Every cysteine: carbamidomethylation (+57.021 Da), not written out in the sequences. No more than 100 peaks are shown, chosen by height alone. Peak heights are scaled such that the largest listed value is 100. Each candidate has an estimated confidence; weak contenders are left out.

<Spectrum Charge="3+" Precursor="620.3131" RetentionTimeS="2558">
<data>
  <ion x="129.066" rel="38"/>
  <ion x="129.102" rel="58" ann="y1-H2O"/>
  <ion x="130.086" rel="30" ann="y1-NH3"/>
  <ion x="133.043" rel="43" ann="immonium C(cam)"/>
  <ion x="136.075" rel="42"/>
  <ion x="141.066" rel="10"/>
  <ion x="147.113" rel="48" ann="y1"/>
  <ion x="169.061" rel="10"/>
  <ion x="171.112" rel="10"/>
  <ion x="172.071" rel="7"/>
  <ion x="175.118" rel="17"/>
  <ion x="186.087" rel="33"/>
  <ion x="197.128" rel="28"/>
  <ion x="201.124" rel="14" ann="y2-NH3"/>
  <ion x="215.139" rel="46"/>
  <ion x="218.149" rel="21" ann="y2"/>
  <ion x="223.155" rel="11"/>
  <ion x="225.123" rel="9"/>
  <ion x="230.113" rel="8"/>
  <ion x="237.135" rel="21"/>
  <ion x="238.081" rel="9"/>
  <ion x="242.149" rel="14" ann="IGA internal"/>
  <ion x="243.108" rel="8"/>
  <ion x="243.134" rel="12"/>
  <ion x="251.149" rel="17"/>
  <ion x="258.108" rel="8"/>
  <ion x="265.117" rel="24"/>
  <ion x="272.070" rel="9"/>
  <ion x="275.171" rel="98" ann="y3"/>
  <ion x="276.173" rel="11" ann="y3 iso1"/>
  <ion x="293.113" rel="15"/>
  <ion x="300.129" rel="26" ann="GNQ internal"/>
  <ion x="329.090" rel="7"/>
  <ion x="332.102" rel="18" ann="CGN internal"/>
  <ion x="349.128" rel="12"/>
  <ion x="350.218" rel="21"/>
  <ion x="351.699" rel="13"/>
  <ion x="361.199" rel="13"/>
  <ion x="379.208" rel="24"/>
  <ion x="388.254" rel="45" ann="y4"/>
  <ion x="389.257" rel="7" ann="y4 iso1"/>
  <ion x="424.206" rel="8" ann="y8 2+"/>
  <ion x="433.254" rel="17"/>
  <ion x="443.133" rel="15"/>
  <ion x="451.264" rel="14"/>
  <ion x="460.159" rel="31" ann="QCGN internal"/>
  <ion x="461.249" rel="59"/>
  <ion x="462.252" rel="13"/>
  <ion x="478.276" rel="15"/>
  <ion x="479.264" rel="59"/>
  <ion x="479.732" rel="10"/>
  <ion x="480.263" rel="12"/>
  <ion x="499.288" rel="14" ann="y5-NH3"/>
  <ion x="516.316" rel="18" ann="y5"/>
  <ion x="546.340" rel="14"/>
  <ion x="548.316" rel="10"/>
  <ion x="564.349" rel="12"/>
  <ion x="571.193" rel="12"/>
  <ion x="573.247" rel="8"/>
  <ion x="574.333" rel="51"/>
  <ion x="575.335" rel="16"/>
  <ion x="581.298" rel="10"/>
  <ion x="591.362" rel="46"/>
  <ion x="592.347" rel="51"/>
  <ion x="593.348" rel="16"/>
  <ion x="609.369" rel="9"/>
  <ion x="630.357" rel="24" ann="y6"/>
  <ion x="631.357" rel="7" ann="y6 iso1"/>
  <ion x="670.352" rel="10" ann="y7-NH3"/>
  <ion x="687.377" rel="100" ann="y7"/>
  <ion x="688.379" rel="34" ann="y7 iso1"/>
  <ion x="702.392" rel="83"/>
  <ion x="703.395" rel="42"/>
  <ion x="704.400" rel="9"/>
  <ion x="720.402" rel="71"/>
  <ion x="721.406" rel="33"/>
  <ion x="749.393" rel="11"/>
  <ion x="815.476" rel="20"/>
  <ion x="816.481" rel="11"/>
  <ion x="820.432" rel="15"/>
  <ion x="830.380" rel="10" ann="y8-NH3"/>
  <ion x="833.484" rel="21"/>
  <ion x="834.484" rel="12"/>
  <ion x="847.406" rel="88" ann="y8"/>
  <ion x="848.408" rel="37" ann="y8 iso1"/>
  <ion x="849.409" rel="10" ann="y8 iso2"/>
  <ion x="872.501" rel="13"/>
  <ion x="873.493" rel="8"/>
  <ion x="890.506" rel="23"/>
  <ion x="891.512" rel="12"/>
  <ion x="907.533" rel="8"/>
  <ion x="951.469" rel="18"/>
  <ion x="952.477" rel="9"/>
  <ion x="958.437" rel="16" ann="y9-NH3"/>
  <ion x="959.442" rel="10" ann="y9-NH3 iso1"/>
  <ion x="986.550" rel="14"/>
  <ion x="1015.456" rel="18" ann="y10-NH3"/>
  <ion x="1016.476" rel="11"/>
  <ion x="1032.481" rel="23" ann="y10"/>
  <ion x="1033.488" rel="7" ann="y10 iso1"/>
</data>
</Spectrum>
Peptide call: [Acetyl]-EIVLTQTGQCGNQIGAK
Probability correct: 99%
Not ruled out: none in contention
Molecular formula: C77H131N23O28S | Monoisotopic mass: 1857.9255 Da | Intensity explained: 39% | Protein match: Tubulin beta 8B (TUBB8B, A6NNZ2) | Protein positions: 3-19 | Species: Homo sapiens | Measured neutral mass: 1857.917 Da | Order not shown by the fragments: E1-T7, G8-Q9

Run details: The sample is from Homo sapiens. The sample: clinical group: rheumatoid arthritis; material: CD8+ T cells; treatment: tocilizumab; time: 4 months; method: LC-MS/MS Q Exactive. The protein sample was treated with trypsin for digestion. The experiment used HCD for fragmentation.